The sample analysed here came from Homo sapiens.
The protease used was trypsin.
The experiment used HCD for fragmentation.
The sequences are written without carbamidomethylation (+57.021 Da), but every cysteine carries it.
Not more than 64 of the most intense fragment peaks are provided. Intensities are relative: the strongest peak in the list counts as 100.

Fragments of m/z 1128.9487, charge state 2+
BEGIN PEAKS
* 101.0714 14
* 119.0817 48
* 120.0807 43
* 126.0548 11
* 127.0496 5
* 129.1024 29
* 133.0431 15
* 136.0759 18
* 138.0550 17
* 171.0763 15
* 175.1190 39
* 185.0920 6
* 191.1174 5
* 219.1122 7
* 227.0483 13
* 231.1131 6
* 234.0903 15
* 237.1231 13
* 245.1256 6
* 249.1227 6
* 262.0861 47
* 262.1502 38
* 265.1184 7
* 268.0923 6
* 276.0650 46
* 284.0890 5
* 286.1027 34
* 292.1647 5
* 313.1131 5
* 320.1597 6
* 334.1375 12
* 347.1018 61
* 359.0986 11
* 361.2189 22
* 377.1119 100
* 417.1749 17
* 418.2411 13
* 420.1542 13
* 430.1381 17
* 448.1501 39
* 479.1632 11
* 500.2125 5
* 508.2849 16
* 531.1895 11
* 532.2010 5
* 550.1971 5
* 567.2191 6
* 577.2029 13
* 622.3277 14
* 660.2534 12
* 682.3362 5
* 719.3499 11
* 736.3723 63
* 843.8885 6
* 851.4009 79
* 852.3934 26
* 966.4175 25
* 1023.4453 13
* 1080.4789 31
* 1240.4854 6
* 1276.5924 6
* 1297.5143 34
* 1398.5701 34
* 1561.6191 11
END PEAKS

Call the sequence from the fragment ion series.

Charge 2+ and m/z 1128.9487 put the neutral mass of the precursor at 2255.883 Da.

Reading the y ions from the C-terminus, with water plus a proton (19.018) as the start:
y1 175.1190: +156.1012 = R
y2 262.1502: +87.0312 = S
y3 361.2189: +99.0687 = V
y4 508.2849: +147.0660 = F
y5 622.3277: +114.0428 = N
y6 736.3723: +114.0446 = N
y7 851.4009: +115.0286 = D
y8 966.4175: +115.0166 = perhaps D
y9 1023.4453: +57.0278 = G
y10 1080.4789: +57.0336 = G
y12 1297.5143: +217.0354 = a gap that fits C(+57.02) + G (order open)
y13 1398.5701: +101.0558 = T
y14 1561.6191: +163.0490 = Y
Delta mass, final y ion to intact peptide (MH+): 695.27 = unidentified residues

b series, reading in from the N-terminus, initial value a proton (1.007):
b2 262.0861: +261.0788 = a gap that fits C(+57.02) + T, or M(+15.99) + N (order open)
b3 377.1119: +115.0258 = D
b4 448.1501: +71.0382 = A

Between the cleavages of b 448.1501 and y 1561.6191, by the precursor mass: 248.13 = a gap that fits F + T (order open)

From these steps alone: [261.0788]DA[248.13]YT[217.0354]GG[115.0166]DNNFVSR.

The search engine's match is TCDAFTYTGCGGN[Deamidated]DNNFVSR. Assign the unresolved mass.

- TC[Carbamidomethyl]: calculated 261.078, observed 261.0788
- FT: calculated 248.116, observed 248.13
- GC[Carbamidomethyl]: calculated 217.052, observed 217.0354
- N[Deamidated]: calculated 115.027, observed 115.0166
The peptide's calculated mass is 2255.885 Da.

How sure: 99%
Labelled peaks: 175.1190 = y1+, 262.1502 = y2+, 361.2189 = y3+, 508.2849 = y4+, 622.3277 = y5+, 736.3723 = y6+, 851.4009 = y7+, 966.4175 = y8+, 1023.4453 = y9+, 1080.4789 = y10+, 1240.4854 = y11+, 1297.5143 = y12+, 1398.5701 = y13+, 1561.6191 = y14+, 262.0861 = b2+, 377.1119 = b3+, 448.1501 = b4+, 245.1256 = y2-NH3+, 719.3499 = y6-NH3+, 359.0986 = b3-H2O+, 430.1381 = b4-H2O+, 577.2029 = b5-H2O+, 234.0903 = a2+, 420.1542 = a4+, 191.1174 = AF-CO internal, 219.1122 = AF internal, 231.1131 = FT-H2O internal, 237.1231 = TY-CO internal, 249.1227 = FT internal, 265.1184 = TY internal, 276.0650 = CD internal, 320.1597 = AFT internal, 334.1375 = DAF internal, 347.1018 = CDA internal, 120.0807 = immonium F, 133.0431 = immonium C(cam), 136.0759 = immonium Y